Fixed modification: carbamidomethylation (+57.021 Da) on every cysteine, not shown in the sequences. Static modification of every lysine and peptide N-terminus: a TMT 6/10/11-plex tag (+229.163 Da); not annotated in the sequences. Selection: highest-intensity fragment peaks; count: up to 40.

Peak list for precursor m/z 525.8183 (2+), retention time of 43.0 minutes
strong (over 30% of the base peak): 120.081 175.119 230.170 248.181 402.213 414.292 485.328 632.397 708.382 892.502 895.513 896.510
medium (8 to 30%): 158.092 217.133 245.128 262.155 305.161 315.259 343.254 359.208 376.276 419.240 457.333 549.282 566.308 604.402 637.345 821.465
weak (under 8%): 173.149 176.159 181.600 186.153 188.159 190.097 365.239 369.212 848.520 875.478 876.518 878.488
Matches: {"LAAFPFR": "99%"}
Chemical formula: C49[13C]4H80N11[15N]O10 | Theoretical neutral mass: 1049.6225 Da | Bonds covered: 5 of 6 | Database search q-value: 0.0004 | Protein: 4-hydroxy-2-oxoglutarate aldolase, mitochondrial (Hoga1, A6JHA2) | Residues: 58-64 | Taxon: Rattus norvegicus | Order not fixed by the main ion series: P5-F6
Marked peaks:
| m/z | ion |
|---|---|
| 632.397 | b4+ |
| 485.328 | b3+ |
| 230.170 | tag ion |
| 402.213 | y3-NH3+ |
| 175.119 | y1+ |
| 708.382 | y6+ |
| 414.292 | b2+ |
| 120.081 | immonium F |
| 604.402 | a4+ |
| 217.133 | FP-CO internal |
| 343.254 | b1+ |
| 315.259 | a1+ |
| 419.240 | y3+ |
| 305.161 | y2-NH3+ |
| 245.128 | FP internal |
| 158.092 | y1-NH3+ |
| 549.282 | y4-NH3+ |
| 457.333 | a3+ |
| 637.345 | y5+ |
| 566.308 | y4+ |
| 848.520 | a6+ |
| 876.518 | b6+ |

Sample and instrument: The sample was taken from Rattus norvegicus. The sample: material: whole brain. Protease for the digest: trypsin. Mass spectrometer Orbitrap Fusion, fragmentation HCD.